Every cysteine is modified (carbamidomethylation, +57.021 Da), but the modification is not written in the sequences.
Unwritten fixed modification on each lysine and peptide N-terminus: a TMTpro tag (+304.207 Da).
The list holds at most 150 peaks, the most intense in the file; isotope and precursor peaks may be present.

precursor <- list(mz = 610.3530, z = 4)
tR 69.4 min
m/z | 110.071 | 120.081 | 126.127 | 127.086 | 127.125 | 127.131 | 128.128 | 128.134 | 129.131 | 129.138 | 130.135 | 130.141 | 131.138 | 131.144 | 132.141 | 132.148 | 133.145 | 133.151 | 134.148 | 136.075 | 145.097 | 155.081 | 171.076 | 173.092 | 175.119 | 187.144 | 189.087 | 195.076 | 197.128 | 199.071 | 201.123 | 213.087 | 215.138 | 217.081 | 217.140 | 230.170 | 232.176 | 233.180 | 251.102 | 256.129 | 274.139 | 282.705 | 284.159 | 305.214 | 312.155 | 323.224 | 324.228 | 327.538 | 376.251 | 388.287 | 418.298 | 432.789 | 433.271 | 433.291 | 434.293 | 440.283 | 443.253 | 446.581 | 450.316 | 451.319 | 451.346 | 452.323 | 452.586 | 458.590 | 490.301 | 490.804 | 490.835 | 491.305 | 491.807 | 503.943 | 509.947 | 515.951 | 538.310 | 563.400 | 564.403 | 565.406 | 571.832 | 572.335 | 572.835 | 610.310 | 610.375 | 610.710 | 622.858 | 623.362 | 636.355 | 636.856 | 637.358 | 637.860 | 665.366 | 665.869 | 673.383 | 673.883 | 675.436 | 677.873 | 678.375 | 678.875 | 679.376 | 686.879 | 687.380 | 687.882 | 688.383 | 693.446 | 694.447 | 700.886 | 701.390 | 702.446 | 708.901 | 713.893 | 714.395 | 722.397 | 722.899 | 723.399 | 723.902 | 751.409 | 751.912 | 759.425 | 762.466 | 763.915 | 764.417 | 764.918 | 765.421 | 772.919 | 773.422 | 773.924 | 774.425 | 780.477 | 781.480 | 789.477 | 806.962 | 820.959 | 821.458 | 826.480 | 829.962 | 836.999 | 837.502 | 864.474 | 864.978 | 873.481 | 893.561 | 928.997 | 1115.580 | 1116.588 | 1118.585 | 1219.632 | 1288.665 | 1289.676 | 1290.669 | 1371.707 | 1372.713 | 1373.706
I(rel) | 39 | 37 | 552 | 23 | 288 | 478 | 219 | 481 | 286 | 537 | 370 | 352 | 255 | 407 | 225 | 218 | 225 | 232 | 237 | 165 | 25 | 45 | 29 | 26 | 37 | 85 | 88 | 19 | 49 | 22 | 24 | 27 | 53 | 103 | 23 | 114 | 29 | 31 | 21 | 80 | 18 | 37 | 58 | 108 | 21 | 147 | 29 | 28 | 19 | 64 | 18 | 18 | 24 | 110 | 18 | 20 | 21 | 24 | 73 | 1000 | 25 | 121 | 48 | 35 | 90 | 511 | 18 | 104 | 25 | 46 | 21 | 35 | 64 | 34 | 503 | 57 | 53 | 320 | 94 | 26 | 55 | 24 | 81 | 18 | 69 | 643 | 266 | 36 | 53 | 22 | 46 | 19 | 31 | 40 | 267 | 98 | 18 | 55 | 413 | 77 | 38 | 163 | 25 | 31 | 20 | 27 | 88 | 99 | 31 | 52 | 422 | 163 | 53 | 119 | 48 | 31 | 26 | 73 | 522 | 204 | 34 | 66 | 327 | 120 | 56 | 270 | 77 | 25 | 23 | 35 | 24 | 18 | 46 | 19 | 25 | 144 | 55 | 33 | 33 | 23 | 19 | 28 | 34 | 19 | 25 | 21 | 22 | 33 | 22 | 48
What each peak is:
451.32,y(1)
564.40,y(2)
282.71,y(2)(2+)
693.45,y(3)
780.48,y(4)
893.56,y(5)
433.27,b(1)
433.29,b(2)(2+)
490.80,b(3)(2+)
572.34,b(4)(2+)
636.86,b(5)(2+)
687.38,b(6)(2+)
722.90,b(7)(2+)
773.42,b(8)(2+)
829.96,b(9)(2+)
873.48,b(10)(2+)
675.44,y(3)-H2O
762.47,y(4)-H2O
678.38,b(6)-H2O(2+)
713.89,b(7)-H2O(2+)
764.42,b(8)-H2O(2+)
820.96,b(9)-H2O(2+)
864.47,b(10)-H2O(2+)
929.00,b(11)-H2O(2+)
145.10,internal TA-CO
155.08,internal TA-H2O
173.09,internal TA
187.14,internal TL-CO
189.09,internal SE-CO
197.13,internal TL-H2O
199.07,internal SE-H2O
201.12,internal LS
215.14,internal TL
217.08,internal SE
256.13,internal TAT-H2O
274.14,internal TAT
136.08,Y immonium
305.21,tag ion
126.13,tag reporter
127.13,tag reporter
127.13,tag reporter
128.13,tag reporter
128.13,tag reporter
129.13,tag reporter
129.14,tag reporter
130.14,tag reporter
130.14,tag reporter
131.14,tag reporter
131.14,tag reporter
132.14,tag reporter
132.15,tag reporter
133.15,tag reporter
133.15,tag reporter
134.15,tag reporter
452.32,y(1) iso1
491.31,b(3)(2+) iso1
491.81,b(3)(2+) iso2
565.41,y(2) iso1
572.84,b(4)(2+) iso1
637.36,b(5)(2+) iso1
637.86,b(5)(2+) iso2
678.88,b(6)-H2O(2+) iso1
679.38,b(6)-H2O(2+) iso2
687.88,b(6)(2+) iso1
688.38,b(6)(2+) iso2
694.45,y(3) iso1
714.40,b(7)-H2O(2+) iso1
723.40,b(7)(2+) iso1
723.90,b(7)(2+) iso2
764.92,b(8)-H2O(2+) iso1
765.42,b(8)-H2O(2+) iso2
773.92,b(8)(2+) iso1
774.43,b(8)(2+) iso2
781.48,y(4) iso1
821.46,b(9)-H2O(2+) iso1
864.98,b(10)-H2O(2+) iso1
Proposed sequence: QKDYETATLSEIK, 0.99
Mods: only the fixed ones; Elemental formula: C90[13C]21H183N19[15N]6O34; Calculated mass: 2437.3886 Da; Explained intensity: 83%; Backbone bonds with an ion: 12 of 12; Source protein: Alpha-actinin-1 (ACTN1, P12814); Observed mass: 2437.383 Da

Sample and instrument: The sample originates from Homo sapiens. The protease used was trypsin. The instrument in this experiment was Orbitrap Exploris 480; ions were fragmented by HCD.